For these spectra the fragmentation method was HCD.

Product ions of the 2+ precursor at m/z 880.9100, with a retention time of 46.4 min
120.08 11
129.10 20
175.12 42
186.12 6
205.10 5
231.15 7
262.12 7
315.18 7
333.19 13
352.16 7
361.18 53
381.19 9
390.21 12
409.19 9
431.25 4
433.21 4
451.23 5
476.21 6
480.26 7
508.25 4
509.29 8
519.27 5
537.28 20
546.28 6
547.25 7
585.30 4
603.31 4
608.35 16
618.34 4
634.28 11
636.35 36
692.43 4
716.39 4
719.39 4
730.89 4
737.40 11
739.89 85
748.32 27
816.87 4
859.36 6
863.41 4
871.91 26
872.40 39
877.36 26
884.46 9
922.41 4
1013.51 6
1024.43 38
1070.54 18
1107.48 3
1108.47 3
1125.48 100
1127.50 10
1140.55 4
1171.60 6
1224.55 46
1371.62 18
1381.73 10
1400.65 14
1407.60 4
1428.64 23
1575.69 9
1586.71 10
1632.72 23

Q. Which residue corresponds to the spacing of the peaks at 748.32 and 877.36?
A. The difference is 129.04, which corresponds to glutamate (E), residue mass 129.04.

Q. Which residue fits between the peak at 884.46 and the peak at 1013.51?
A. Gap: 129.05 | Match: glutamate (E) | Residue mass: 129.04

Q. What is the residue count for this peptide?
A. Number of residues: 16.

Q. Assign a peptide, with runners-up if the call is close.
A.
- KGFGFVTFENSADADR	99%

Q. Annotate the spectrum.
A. 120.08 F immonium, 175.12 y1, 186.12 b2, 205.10 GF internal, 262.12 GFG internal, 315.18 b3-H2O, 333.19 b3, 352.16 FGF internal, 361.18 y3, 390.21 b4, 409.19 GFGF internal, 476.21 y4, 509.29 a5, 519.27 b5-H2O, 537.28 b5, 547.25 y5, 608.35 a6, 618.34 b6-H2O, 634.28 y6, 636.35 b6, 719.39 b7-H2O, 737.40 b7, 748.32 y7, 816.87 y15++, 871.91 parent-H2O++, 872.40 parent-NH3++, 877.36 y8, 884.46 b8, 1013.51 b9, 1024.43 y9, 1125.48 y10, 1224.55 y11, 1371.62 y12, 1400.65 b13, 1428.64 y13, 1575.69 y14, 1586.71 b15, 1632.72 y15

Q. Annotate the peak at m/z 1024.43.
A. The peak at m/z 1024.43 is y9: the last 9 residues (FENSADADR), charge 1+.

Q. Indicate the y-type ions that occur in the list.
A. y1, y3, y4, y5, y6, y7, y8, y9, y10, y11, y12, y13, y14 and y15.

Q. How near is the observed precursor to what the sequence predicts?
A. The theoretical value, m/z 880.9156, yields a relative error of -6.3 ppm.